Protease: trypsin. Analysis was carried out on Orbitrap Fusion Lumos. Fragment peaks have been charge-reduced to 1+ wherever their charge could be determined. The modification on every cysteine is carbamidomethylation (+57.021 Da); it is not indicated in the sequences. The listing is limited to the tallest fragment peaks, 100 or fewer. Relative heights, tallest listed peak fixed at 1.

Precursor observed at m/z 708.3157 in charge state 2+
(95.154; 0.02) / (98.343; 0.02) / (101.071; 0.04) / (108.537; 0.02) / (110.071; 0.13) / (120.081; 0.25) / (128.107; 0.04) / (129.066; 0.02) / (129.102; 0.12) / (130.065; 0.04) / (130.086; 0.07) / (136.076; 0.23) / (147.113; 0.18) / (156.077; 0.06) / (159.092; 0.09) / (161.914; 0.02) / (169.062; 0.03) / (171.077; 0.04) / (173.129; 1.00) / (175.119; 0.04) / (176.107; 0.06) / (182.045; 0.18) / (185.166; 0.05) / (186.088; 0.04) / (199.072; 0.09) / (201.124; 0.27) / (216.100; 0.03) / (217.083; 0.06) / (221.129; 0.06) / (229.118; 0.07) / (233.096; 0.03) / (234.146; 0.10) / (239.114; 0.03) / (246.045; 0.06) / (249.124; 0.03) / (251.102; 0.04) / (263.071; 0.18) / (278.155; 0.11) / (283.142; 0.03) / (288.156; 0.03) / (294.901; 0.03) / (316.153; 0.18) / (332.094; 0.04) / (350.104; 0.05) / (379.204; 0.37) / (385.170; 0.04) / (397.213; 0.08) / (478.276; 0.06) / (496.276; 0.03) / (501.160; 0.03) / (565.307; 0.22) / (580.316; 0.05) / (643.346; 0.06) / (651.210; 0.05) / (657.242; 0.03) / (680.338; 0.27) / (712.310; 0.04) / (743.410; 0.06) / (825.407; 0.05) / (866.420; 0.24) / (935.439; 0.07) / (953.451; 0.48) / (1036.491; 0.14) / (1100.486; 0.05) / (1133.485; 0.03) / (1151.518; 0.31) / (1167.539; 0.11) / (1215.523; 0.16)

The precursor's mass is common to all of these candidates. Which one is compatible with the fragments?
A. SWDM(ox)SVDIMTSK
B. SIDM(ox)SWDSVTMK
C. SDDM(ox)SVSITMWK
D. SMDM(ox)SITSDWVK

B
Matched b and y fragment ions: 3 for A, 12 for B, 1 for C and 1 for D.

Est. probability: 0.99
Peak identities:
  129.102 y1-H2O
  130.086 y1-NH3
  147.113 y1
  159.092 imm W
  173.129 a2
  201.124 b2
  229.118 ID internal
  233.096 TM internal
  263.071 DM(ox) internal
  278.155 y2
  288.156 a3
  316.153 b3
  332.094 DM(ox)S-H2O internal
  350.104 DM(ox)S internal
  379.204 y3
  478.276 y4
  565.307 y5
  680.338 y6
  866.420 y7
  935.439 y8-H2O
  953.451 y8
  1036.491 y9-CH4SO
  1100.486 y9
  1151.518 y10-CH4SO
  1215.523 y10